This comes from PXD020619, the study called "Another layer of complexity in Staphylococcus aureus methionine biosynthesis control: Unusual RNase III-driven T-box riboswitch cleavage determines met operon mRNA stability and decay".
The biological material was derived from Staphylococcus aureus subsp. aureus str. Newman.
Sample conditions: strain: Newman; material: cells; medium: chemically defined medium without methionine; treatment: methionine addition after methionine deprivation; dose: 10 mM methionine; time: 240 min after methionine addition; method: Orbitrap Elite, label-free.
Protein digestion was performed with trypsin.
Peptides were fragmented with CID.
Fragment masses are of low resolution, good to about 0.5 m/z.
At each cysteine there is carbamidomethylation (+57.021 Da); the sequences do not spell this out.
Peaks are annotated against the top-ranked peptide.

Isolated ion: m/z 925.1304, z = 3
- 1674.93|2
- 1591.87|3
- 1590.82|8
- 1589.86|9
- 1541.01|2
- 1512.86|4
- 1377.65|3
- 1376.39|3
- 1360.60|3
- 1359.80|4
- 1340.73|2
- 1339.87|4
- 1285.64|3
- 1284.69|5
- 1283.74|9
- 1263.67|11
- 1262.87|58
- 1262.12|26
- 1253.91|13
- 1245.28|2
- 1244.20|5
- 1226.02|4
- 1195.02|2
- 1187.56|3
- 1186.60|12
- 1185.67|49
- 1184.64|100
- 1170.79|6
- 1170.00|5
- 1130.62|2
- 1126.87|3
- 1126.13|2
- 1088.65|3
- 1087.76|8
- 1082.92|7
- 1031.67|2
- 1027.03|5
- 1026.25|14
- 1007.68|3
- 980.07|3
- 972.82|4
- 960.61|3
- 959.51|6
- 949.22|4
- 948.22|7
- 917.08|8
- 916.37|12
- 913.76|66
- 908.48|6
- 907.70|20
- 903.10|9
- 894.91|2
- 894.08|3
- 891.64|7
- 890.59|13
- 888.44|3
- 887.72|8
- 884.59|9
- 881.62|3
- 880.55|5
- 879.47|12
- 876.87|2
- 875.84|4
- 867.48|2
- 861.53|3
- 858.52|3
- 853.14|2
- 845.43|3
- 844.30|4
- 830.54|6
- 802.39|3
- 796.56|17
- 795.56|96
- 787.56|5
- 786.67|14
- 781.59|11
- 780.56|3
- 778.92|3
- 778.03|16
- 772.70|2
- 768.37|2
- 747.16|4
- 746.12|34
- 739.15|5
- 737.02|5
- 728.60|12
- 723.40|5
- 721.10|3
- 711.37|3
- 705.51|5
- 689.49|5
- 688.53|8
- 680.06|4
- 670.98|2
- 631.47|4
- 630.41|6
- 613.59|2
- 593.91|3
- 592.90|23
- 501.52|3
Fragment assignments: 592.90 = y11(2+), 630.41 = y5, 688.53 = b14(2+), 723.40 = b7, 746.12 = b15(2+), 780.56 = b8, 786.67 = b16-18(2+), 795.56 = b16(2+), 830.54 = y7, 879.47 = b9, 880.55 = b9 isotope, 887.72 = y26(3+), 948.22 = y18(2+), 959.51 = y8, 960.61 = y8 isotope, 1026.25 = y20(2+), 1126.13 = y22(2+), 1130.62 = b12, 1184.64 = y11, 1185.67 = y11 isotope, 1262.12 = y25(2+), 1283.74 = y12, 1284.69 = y12 isotope, 1512.86 = y14, 1589.86 = b16, 1590.82 = b16 isotope
Candidate: LHGQSSIGVGGHMNDVPGAESINEVLR (prob. 99%)
Theoretical neutral mass: 2772.3613 Da
Protein match: MutT/nudix family protein (NWMN_1571, A0A0H3KGZ4)
Species: Staphylococcus aureus
Precursor neutral mass: 2772.369 Da
Order not fixed by the main ion series: G3-S5, S6-I7, G10-H12, P17-A19, S21-I22, N23-R27